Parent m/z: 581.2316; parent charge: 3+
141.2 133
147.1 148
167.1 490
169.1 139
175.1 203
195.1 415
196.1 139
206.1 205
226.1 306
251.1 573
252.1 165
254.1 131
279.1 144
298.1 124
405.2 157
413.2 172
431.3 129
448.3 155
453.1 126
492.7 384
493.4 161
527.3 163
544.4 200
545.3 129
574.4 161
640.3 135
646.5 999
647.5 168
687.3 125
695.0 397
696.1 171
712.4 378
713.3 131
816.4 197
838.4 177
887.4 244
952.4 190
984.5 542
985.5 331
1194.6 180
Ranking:
  MFSNPDNGS(ph)PAMTHR	98%
Modifications: phosphorylation on S9 | Formula: C68H105N22O26PS2 | Monoisotopic mass: 1740.6749 Da | Intensity explained: 27% | Source protein: Electrogenic sodium bicarbonate cotransporter 1 (Slc4a4, O88343) | Location: 237-251 | Taxon: Mus musculus | Order not shown by the fragments: M1-F2, S3-S9, P10-A11, T13-H14
Peak assignments:
175.1  y1
251.1  a2
279.1  b2
413.2  y3
431.3  y7-H2O++
527.3  y4-NH3
544.4  y4
574.4  y10-H2O++
712.4  y6
713.3  y6 M+1
838.4  y8-H3PO4
952.4  y9-H3PO4

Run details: Source organism: Mus musculus. Instrument used: Orbitrap Fusion Lumos. Fragment tolerance: 0.5 m/z.